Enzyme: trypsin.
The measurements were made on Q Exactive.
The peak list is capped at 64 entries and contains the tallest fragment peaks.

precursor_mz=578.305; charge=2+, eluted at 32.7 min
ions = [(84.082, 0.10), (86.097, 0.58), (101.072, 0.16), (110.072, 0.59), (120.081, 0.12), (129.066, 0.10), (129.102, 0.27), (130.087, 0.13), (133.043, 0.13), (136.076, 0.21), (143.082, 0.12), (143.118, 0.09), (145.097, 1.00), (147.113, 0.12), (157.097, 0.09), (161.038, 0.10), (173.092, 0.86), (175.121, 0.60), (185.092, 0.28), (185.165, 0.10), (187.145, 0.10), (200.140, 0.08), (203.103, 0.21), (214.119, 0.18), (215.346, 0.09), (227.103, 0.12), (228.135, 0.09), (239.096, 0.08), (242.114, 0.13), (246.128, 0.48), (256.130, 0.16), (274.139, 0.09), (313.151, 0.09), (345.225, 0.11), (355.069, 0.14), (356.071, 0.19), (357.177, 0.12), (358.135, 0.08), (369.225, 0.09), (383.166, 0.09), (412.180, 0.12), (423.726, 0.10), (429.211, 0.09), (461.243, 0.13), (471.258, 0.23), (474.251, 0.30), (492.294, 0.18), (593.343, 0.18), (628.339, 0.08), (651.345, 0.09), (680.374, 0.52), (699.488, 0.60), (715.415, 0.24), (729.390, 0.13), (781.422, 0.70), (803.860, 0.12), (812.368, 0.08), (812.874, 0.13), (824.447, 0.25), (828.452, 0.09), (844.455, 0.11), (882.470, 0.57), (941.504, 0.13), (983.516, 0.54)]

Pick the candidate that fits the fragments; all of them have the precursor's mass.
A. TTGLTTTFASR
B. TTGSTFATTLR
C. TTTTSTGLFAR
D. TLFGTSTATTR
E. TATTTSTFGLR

Candidate E. Compare the matched b and y ions: 3 for A, 2 for B, 2 for C, 1 for D and 10 for E.

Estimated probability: 99%
Ions assigned:
ion	m/z
a2	145.10
b2	173.09
y7	781.42
y1	175.12
L/I immonium	86.10
y8	882.47
y9	983.52
y6	680.37
internal TT-H2O	185.09
internal TT	203.10
y4	492.29
y5	593.34
b3-H2O	256.13
F immonium	120.08
b4-H2O	357.18
y3	345.23
b3	274.14